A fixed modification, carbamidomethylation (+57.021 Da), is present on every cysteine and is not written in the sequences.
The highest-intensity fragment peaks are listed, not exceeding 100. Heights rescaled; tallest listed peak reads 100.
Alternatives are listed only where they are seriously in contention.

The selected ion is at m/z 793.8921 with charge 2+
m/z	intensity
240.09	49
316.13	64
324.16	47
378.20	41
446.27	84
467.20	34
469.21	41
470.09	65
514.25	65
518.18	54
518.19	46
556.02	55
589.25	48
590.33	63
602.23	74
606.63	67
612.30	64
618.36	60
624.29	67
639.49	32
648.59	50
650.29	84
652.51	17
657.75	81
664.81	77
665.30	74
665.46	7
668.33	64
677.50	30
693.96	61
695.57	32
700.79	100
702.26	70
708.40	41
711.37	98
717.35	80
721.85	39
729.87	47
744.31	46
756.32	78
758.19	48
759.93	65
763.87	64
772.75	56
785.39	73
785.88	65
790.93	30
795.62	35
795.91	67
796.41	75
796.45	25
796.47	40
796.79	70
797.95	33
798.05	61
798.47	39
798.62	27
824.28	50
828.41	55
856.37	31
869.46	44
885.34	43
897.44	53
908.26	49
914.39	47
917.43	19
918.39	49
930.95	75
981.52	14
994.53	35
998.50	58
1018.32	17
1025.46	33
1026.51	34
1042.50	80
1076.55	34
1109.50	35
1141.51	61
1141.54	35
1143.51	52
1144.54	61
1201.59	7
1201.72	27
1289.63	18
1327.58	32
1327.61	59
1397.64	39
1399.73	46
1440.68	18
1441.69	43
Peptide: TQRPEVWEDWLK
Reliability: favoured
Not ruled out: nothing close
Measured neutral mass: 1585.770 Da
Peaks accounted for: 446.27 [y3], 1201.59 [y9], 612.30 [b5], 711.37 [b6], 1026.51 [b8], 1141.54 [b9], 1327.61 [b10], 1440.68 [b11], 998.50 [a8], 785.39 [p-NH3 2+]

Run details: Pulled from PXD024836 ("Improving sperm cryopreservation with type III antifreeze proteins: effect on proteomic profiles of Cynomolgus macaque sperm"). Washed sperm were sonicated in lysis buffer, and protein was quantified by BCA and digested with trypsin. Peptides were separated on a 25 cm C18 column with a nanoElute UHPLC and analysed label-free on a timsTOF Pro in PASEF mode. The peptides come from proteins digested with trypsin. What were the spectra measured on? timsTOF Pro.